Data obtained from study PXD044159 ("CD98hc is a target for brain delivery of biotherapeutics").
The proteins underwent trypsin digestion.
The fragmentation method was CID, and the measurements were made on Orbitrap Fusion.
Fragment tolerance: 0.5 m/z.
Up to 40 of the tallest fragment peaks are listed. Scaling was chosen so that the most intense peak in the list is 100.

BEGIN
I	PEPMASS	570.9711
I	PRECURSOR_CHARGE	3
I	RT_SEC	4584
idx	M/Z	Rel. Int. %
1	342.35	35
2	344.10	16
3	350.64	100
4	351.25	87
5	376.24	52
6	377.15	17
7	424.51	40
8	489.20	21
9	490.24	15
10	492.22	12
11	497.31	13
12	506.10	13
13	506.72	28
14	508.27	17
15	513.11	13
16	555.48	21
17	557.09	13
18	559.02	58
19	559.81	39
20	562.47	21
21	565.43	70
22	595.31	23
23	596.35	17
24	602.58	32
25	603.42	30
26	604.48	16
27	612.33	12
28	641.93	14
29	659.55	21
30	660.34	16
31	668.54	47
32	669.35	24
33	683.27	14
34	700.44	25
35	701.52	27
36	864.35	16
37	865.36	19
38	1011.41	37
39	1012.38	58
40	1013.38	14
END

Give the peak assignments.
350.64  y4 2+
376.24  y1
489.20  y2
497.31  b9-H2O 2+
506.72  b9 2+
508.27  b4
559.02  y8 2+
595.31  b5
602.58  y9 2+
603.42  y3
668.54  b12 2+
700.44  y4
864.35  b8
1011.41  b9

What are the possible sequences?
1. EHQISPGDFPNLK[TMT6plex] (high, 99%)

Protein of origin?
EH domain-containing protein 3 (EHD3, Q9NZN3), residues 345 to 357.

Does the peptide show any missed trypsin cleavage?
None present.